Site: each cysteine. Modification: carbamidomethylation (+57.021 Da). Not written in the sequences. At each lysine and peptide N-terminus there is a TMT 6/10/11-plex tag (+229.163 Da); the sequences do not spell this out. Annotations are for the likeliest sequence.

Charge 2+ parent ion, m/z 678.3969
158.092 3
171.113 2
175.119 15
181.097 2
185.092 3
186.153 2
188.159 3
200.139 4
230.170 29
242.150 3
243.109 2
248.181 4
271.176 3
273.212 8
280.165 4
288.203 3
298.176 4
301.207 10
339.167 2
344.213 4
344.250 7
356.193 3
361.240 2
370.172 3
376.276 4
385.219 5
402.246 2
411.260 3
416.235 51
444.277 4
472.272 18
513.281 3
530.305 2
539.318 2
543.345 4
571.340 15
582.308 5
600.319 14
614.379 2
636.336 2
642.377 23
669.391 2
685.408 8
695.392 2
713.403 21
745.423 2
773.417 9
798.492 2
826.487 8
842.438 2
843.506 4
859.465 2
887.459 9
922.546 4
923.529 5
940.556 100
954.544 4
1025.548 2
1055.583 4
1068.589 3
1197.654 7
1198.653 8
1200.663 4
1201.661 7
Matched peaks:
175.119	y1+
288.203	y2+
402.246	y3+
530.305	y4+
843.506	y7+
940.556	y8+
1055.583	y9+
301.207	b1+
416.235	b2+
600.319	b4+
713.403	b5+
826.487	b6+
954.544	b7+
1068.589	b8+
158.092	y1-NH3+
271.176	y2-NH3+
385.219	y3-NH3+
922.546	y8-H2O+
923.529	y8-NH3+
582.308	b4-H2O+
695.392	b5-H2O+
273.212	a1+
685.408	a5+
798.492	a6+
669.391	parent-H2O++
185.092	internal-PS
242.150	internal-LQ
243.109	internal-QN
280.165	internal-PSI-H2O
298.176	internal-PSI
356.193	internal-LQN
411.260	internal-PSIL
539.318	internal-PSILQ
230.170	intact tag
Call: ADPSILQNLR - firm, 99%
Mods: only the fixed ones; Error: +1.5 ppm; Bonds covered: 9 of 9; Protein: Coiled-coil domain-containing protein 93 (Ccdc93, Q5BJT7); Protein's organism: Rattus norvegicus

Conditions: This one is from Rattus norvegicus. The sample: material: whole brain. Peptides were generated by digestion with trypsin. Spectra from Orbitrap Fusion, fragmentation method HCD.